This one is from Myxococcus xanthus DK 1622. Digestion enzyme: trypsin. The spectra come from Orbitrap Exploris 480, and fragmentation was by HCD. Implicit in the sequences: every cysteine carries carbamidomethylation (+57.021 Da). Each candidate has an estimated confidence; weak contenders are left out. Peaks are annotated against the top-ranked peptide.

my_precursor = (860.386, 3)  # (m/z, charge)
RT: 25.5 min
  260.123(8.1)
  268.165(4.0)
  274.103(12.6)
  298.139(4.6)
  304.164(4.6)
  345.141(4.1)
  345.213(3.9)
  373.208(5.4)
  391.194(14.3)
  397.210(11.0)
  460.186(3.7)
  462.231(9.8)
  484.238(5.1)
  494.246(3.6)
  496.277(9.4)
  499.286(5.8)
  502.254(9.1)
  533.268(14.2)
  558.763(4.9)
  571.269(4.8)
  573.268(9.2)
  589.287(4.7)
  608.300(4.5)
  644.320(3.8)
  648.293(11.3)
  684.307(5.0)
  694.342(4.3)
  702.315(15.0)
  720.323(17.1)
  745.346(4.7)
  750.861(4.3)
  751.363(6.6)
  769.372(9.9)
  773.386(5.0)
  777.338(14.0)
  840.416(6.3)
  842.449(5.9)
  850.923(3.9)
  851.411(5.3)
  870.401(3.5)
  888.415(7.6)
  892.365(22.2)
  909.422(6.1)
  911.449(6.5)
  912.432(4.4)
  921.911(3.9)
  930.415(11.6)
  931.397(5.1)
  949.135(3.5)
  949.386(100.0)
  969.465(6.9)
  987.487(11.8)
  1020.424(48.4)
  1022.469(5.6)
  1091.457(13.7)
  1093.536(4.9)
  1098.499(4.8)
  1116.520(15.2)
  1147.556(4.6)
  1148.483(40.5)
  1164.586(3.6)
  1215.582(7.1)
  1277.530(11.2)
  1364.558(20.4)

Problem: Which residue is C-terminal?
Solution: Arginine, symbol R.

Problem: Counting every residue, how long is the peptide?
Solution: It has 26 residues.

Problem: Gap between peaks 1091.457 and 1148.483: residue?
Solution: The spacing comes out at 57.026. That corresponds to glycine (G), residue mass 57.021.

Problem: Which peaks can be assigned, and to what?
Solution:
| m/z | ion |
|---|---|
| 304.164 | y2 |
| 391.194 | y3 |
| 462.231 | y4 |
| 533.268 | y5 |
| 648.293 | y6 |
| 777.338 | y7 |
| 892.365 | y8 |
| 949.386 | y9 |
| 1020.424 | y10 |
| 1091.457 | y11 |
| 1148.483 | y12 |
| 1277.530 | y13 |
| 1364.558 | y14 |
| 930.415 | y19²⁺ |
| 260.123 | b3 |
| 373.208 | b4 |
| 502.254 | b5 |
| 589.287 | b6 |
| 720.323 | b7 |
| 888.415 | b9 |
| 987.487 | b10 |
| 1116.520 | b11 |
| 1215.582 | b12 |
| 921.911 | y19-NH3²⁺ |
| 484.238 | b5-H2O |
| 571.269 | b6-H2O |
| 702.315 | b7-H2O |
| 870.401 | b9-H2O |
| 969.465 | b10-H2O |
| 345.213 | a4 |
| 268.165 | internal PAV |
| 274.103 | internal SEG |
| 345.141 | internal SEGA |
| 397.210 | internal PAVE |
| 496.277 | internal PAVEV |

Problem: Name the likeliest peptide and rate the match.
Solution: TSALESMPAVEVSEGAAGDEDAASER
Posterior probability: 99%

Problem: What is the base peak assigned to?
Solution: Ion y9 is the peak at m/z 949.386: the last 9 residues (GDEDAASER), charge 1+.

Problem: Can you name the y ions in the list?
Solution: y2, y3, y4, y5, y6, y7, y8, y9, y10, y11, y12, y13, y14 and y19.